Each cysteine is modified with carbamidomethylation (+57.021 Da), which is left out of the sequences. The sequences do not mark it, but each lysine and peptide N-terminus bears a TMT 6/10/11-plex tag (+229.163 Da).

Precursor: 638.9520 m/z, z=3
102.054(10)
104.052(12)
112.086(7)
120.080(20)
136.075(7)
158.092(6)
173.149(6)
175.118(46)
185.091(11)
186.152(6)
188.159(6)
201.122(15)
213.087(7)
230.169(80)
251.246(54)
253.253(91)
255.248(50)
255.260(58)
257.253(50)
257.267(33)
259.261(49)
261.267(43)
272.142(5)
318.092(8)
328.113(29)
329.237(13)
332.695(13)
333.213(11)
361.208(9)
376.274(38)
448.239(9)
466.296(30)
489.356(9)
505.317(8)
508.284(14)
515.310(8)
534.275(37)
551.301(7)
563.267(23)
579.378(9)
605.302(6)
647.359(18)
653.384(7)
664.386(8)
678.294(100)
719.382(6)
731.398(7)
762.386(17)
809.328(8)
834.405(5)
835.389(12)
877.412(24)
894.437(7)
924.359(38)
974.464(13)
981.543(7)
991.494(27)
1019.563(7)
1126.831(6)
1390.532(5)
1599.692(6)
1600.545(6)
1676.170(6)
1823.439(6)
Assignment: MSDDMDPDDIGYRR
Probability: 0.99
Formula: C75[13C]4H124N21[15N]O29S2 | Calculated mass: 1913.8451 Da | Error: -5.7 ppm | Bonds covered: 10 of 13 | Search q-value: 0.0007 | Residues whose order the peaks leave open: G11-R13
Fragment annotation: b4 at 678.294, cleaved tag at 230.169, y1 at 175.118, b6 at 924.359, y4-NH3 at 534.275, int(DPD) at 328.113, y8 at 991.494, y7-NH3 at 877.412, b3 at 563.267, y5-NH3 at 647.359, y6-NH3 at 762.386, y5++ at 332.695, y8-NH3 at 974.464, imm(M) at 104.052, a1 at 333.213, b2 at 448.239, b1 at 361.208, int(SDD) at 318.092, y5 at 664.386, b5 at 809.328, imm(Y) at 136.075, imm(R-NH3) at 112.086, y4 at 551.301, y7 at 894.437, y1-NH3 at 158.092

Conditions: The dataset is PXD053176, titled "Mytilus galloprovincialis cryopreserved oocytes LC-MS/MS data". Organism of origin: Mytilus galloprovincialis. Sample conditions: material: oocytes; multiplexed conditions: seawater control, DMSO 1.5 M, ethylene glycol 1.5 M, each cryoprotectant with flash freezing or monitored slow freezing; fraction: 1. For digestion, trypsin was used. Acquisition instrument: LTQ Orbitrap Elite.